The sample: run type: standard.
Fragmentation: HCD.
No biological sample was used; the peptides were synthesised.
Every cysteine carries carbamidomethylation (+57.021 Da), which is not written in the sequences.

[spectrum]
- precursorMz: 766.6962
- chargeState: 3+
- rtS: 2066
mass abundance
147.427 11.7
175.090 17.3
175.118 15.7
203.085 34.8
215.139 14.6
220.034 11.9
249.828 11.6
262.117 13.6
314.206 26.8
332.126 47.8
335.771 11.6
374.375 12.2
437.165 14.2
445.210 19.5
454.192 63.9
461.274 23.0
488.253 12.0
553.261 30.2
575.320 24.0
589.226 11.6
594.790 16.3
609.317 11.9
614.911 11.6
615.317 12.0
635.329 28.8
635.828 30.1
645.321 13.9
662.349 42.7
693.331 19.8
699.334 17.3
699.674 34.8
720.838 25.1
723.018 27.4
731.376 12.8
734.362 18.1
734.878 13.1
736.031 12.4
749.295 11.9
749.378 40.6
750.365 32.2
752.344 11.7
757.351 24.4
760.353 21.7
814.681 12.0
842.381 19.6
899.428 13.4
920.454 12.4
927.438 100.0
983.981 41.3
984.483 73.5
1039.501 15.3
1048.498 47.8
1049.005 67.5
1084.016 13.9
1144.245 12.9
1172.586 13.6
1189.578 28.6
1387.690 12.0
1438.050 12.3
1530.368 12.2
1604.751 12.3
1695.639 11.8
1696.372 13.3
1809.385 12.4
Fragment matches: 175.12 is y1 +R, 720.84 is y11²⁺, 842.38 is y13²⁺ +NE, 927.44 is y15²⁺ +GL, 983.98 is y16²⁺ +L, 1048.50 is y17²⁺ +E, 699.33 is y17³⁺, 1084.02 is y18²⁺ +A, 723.02 is y18³⁺, 203.09 is b2 +MA, 332.13 is b3 +E, 445.21 is b4 +L, 615.32 is b6 +GL, 752.34 is b13²⁺, 1039.50 is y17-H2O²⁺, 175.09 is a2, 699.67 is y17³⁺ isotope, 984.48 is y16²⁺ isotope, 1049.01 is y17²⁺ isotope
Candidates, best first:
1. MAELGLNEHHQNEVINYMR, 90%
Formula: C97H152N30O31S2 | Calculated mass: 2297.0681 Da | Bonds covered: 8 of 18 | Residues whose order the peaks leave open: G5-L6, N7-E8, H9-E13, V14-M18